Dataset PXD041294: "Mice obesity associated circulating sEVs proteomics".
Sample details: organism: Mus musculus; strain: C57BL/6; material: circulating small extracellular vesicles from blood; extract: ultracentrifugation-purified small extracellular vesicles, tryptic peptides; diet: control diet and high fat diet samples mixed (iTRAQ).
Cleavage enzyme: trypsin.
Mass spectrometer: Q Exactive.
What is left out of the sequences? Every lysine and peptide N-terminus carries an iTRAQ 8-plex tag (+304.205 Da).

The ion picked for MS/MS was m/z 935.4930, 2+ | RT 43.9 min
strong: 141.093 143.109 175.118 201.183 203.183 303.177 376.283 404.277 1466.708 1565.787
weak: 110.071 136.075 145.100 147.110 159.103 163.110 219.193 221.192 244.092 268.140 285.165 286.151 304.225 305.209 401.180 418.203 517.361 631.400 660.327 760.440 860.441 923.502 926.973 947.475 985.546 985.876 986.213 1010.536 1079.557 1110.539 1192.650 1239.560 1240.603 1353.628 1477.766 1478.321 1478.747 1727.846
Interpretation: VINEYSSILEDQR (confidence 99%)
Modifications: only the fixed ones
Chemical formula: C74[13C]7H132N21[15N]O28
Monoisotopic mass: 1868.9787 Da
Error: -3.9 ppm
Intensity explained: 64%
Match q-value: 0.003
Observed mass: 1868.971 Da
Cleavage: one end was not made by the enzyme
Order not shown by the fragments: S7-I8, L9-E10
Matched peaks:
* 136.08 = immonium Y
* 175.12 = y1
* 244.09 = int(NE)
* 285.17 = y2-18
* 286.15 = y2-17
* 303.18 = y2
* 305.21 = intact tag
* 376.28 = a1
* 401.18 = y3-17
* 404.28 = b1
* 418.20 = y3
* 517.36 = b2
* 631.40 = b3
* 660.33 = y5
* 760.44 = b4
* 860.44 = y7
* 923.50 = b5
* 926.97 = parent-17^2
* 947.48 = y8
* 1010.54 = b6
* 1079.56 = b7-18
* 1110.54 = y9
* 1192.65 = b8-18
* 1239.56 = y10
* 1353.63 = y11
* 1466.71 = y12